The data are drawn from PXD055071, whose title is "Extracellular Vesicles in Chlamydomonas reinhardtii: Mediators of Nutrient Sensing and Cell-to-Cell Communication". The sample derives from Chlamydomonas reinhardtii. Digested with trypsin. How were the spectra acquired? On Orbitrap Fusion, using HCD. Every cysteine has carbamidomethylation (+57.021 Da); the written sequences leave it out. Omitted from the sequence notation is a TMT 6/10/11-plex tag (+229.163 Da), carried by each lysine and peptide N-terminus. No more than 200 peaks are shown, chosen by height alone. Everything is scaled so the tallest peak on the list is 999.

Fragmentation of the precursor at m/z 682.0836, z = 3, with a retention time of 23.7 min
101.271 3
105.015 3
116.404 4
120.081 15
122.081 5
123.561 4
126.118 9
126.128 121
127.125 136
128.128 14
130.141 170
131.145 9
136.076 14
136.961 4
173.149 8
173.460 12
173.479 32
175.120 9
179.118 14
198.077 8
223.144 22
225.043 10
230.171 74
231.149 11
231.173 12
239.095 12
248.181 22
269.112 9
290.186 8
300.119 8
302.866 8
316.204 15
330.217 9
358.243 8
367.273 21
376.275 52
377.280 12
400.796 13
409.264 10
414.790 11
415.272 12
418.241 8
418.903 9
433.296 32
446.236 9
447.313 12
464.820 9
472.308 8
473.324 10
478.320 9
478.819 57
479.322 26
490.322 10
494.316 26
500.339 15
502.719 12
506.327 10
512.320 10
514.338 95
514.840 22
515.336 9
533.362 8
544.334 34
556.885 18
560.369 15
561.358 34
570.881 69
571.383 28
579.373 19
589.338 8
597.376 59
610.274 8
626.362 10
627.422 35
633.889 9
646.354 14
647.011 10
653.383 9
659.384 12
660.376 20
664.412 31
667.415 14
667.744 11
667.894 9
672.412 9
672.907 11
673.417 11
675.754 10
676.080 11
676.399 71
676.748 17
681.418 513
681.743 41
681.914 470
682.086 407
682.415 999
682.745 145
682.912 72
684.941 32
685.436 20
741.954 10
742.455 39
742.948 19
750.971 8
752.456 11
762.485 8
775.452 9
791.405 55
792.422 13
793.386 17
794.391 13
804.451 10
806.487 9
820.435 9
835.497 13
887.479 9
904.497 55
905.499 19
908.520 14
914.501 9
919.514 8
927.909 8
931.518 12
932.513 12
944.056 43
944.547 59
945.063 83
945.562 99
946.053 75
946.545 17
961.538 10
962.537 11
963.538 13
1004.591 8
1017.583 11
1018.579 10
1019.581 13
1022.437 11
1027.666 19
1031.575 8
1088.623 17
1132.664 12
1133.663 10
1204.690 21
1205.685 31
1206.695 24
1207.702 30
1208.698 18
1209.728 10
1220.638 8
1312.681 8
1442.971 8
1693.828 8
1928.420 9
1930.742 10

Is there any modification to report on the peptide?
None.

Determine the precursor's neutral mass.
2043.229 Da, calculated as (m/z − 1.00728) × 3.

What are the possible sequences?
1. KQLQAIIDDQGK | near certain, 99%

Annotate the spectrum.
376.275 → y(1)
433.296 → y(2)
561.358 → y(3)
791.405 → y(5)
904.497 → y(6)
1017.583 → y(7)
1088.623 → y(8)
358.243 → b(2)++
414.790 → b(3)++
478.819 → b(4)++
1027.666 → b(5)
514.338 → b(5)++
570.881 → b(6)++
627.422 → b(7)++
684.941 → b(8)++
742.455 → b(9)++
806.487 → b(10)++
544.334 → y(3)-NH3
887.479 → y(6)-NH3
676.080 → precursor-H2O+++
676.399 → precursor-NH3+++
682.086 → precursor+++
230.171 → cleaved tag
126.118 → reporter ion
126.128 → reporter ion
127.125 → reporter ion
128.128 → reporter ion
130.141 → reporter ion
131.145 → reporter ion
231.173 → cleaved tag iso1
377.280 → y(1) iso1
479.322 → b(4)++ iso1
514.840 → b(5)++ iso1
571.383 → b(6)++ iso1
905.499 → y(6) iso1
1018.579 → y(7) iso1
1019.581 → y(7) iso2

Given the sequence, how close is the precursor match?
The calculated m/z comes out at 682.0838, for an error of -0.3 ppm.